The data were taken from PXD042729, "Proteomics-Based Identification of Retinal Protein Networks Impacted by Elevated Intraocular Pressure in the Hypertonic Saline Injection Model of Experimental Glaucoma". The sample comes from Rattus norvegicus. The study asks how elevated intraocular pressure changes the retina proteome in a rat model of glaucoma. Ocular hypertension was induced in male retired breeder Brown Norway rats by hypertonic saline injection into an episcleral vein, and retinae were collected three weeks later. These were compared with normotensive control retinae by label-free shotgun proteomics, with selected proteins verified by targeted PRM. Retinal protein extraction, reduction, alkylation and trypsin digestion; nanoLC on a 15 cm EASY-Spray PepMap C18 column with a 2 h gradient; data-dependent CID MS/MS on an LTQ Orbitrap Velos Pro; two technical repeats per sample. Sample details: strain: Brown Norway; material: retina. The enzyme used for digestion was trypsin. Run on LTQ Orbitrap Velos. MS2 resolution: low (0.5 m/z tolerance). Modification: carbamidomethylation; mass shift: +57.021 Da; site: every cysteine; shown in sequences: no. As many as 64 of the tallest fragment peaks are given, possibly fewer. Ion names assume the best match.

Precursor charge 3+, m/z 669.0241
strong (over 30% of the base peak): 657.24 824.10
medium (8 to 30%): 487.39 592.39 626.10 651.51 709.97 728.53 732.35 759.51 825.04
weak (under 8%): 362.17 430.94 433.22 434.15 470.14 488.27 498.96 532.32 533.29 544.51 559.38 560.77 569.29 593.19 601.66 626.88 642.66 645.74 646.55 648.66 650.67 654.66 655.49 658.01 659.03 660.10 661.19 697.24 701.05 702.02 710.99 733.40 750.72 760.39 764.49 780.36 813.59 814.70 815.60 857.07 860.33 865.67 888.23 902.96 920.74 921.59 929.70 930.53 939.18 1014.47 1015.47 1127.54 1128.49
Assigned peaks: y15^2 (824.10); y17^3 (626.10); y14^2 (759.51); y9^2 (487.39); y7 (732.35); y13^2 (709.97); y16^3 (592.39); b13-H2O^2 (728.53); y6 (661.19); y7 13C (733.40); y12^2 (645.74); y5 (532.32); y8 (860.33); b4-H2O (470.14); b6-H2O (697.24); y3 (362.17); y4 (433.22); y5 13C (533.29)
Peptide: ETKEVQTSELKAEVASQK
Posterior probability: 99%
Modified residues: none; Formula: C84H145N23O33; Calculated mass: 2004.0375 Da; Mass error: +6.5 ppm; Share of listed intensity explained: 42%; Cleavages seen: 13 of 17; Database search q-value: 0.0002; Source protein: Erythrocyte membrane protein band 4.1-like 2 (Epb41l2, A0A0G2K162); Position in protein: 188-205; Order not fixed by the main ion series: T7-E9, S16-K18